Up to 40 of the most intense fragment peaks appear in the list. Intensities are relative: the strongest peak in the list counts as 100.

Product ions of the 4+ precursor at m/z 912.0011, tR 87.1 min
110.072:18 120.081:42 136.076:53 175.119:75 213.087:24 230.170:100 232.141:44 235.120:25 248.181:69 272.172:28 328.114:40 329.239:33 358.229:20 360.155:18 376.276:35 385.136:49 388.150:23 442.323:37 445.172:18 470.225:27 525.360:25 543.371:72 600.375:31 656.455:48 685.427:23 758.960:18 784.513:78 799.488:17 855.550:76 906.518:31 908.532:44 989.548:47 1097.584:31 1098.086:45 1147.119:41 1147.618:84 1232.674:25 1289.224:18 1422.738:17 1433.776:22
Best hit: (+229.16)-VITLQAPDDGIVTDFQIRPGEEIPANQPLLR 90%
Precursor mass error: -0.6 ppm | Bonds covered: 12 of 30 | Measured neutral mass: 3643.975 Da
Matched peaks:
* 120.081 = imm F
* 175.119 = y1
* 213.087 = internal PD
* 230.170 = cleaved tag
* 328.114 = internal PDD
* 329.239 = b1
* 385.136 = internal PDDG
* 442.323 = b2
* 525.360 = b3-18
* 543.371 = b3
* 656.455 = b4
* 784.513 = b5
* 855.550 = b6
* 908.532 = y8
* 989.548 = y17^2+
* 1097.584 = y19^2+
* 1098.086 = y19^2+ isotope
* 1147.119 = y20^2+
* 1147.618 = y20^2+ isotope
* 1422.738 = y26-17^2+
* 1433.776 = y13

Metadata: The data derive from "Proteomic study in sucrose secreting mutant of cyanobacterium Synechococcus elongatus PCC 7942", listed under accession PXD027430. The sample material stems from Synechococcus elongatus PCC 7942 = FACHB-805. Sample conditions: strain: PCC 7942. Protease: trypsin. Tandem mass spectra were obtained on Q Exactive HF.